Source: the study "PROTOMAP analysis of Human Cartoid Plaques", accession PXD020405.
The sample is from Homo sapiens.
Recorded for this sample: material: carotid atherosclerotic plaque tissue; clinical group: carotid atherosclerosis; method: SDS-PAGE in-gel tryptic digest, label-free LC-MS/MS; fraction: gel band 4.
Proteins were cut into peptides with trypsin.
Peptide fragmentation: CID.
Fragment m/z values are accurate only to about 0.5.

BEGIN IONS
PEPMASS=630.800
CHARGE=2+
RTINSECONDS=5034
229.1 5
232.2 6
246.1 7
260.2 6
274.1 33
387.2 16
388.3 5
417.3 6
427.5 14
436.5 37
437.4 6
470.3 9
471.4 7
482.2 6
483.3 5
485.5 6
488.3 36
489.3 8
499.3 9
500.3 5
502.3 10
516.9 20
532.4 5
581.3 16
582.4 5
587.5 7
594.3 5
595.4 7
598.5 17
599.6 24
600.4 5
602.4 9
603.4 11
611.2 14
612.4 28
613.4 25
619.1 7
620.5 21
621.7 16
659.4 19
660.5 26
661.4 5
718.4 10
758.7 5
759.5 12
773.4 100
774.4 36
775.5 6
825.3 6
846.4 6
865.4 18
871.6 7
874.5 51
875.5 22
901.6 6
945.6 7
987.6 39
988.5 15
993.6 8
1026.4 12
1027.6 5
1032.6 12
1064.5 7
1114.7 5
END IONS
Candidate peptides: {"SWITPC(+71.04)PEEK": 0.75}
Measured neutral mass: 1259.585 Da
Annotation: y4 502.3; y6 773.4; y7 874.5; y8 987.6; y9++ 587.5; b2 274.1; b3 387.2; b4 488.3; b6 759.5; y5-NH3 659.4; b4-H2O 470.3; a2 246.1; b4 iso1 489.3; y6 iso1 774.4; y7 iso1 875.5; y8 iso1 988.5